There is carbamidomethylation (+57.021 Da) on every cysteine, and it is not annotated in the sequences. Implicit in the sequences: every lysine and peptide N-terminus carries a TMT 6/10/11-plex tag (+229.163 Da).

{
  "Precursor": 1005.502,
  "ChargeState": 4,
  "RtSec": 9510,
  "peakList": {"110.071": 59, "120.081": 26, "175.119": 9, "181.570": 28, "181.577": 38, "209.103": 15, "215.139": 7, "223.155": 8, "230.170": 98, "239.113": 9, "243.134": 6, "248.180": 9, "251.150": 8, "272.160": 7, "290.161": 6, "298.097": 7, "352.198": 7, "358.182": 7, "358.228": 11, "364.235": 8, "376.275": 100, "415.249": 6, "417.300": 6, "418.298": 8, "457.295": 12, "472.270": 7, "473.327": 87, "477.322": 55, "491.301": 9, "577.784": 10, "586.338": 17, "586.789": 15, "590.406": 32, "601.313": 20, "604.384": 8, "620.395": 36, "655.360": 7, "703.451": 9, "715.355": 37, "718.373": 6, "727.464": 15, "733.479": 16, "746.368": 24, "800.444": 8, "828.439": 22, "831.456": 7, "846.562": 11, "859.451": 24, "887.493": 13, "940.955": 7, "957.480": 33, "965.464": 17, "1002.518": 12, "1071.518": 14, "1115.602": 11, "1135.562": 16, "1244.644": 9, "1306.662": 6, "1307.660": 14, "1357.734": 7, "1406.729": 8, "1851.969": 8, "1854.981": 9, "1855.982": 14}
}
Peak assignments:
  376.275 y1 +K
  477.322 y2 +T
  590.406 y3 +I
  727.464 y4 +H
  364.235 y4^2
  887.493 y5 +C
  1002.518 y6 +D
  1115.602 y7 +L
  1244.644 y8 +E
  1357.734 y9 +L
  415.249 b3 +GGA
  472.270 b4 +G
  601.313 b5 +E
  715.355 b6 +N
  828.439 b7 +L
  957.480 b8 +E
  1071.518 b9 +N
  1306.662 y21-NH3^2
  800.444 a7
  209.103 internal HA
  215.139 internal TI
  223.155 internal HI-CO
  243.134 internal LE
  251.150 internal HI
  272.160 internal AVT
  298.097 internal CH
  352.198 internal HIT
  110.071 imm H
  120.081 imm F
  230.170 intact tag
Call: GGAGENLENTM(ox)AAFQHAVTIGTDMLELDCHITK
Confidence: 0.60
Close rivals: GGAGENLENTMAAFQHAVTIGTDM(ox)LELDCHITK (0.40)
Same sequence; the site is what is uncertain.
Source protein: Lysophospholipase D GDPD1 (Gdpd1, Q9CRY7)

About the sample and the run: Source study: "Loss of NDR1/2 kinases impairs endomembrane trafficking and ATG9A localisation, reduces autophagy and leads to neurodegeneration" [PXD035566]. The analysed material came from Mus musculus. Conditions of this sample: strain: C57BL/6J background; material: hippocampus; time: postnatal day 20; extract: total proteome (phospho-enrichment flow-through), high-pH reversed-phase fraction; tmt mix: 5 control and 5 Ndr1/2 double knockout hippocampi; fraction: high-pH fraction 4. The digestion used trypsin. The instrument was Orbitrap Eclipse, and the fragmentation method was HCD.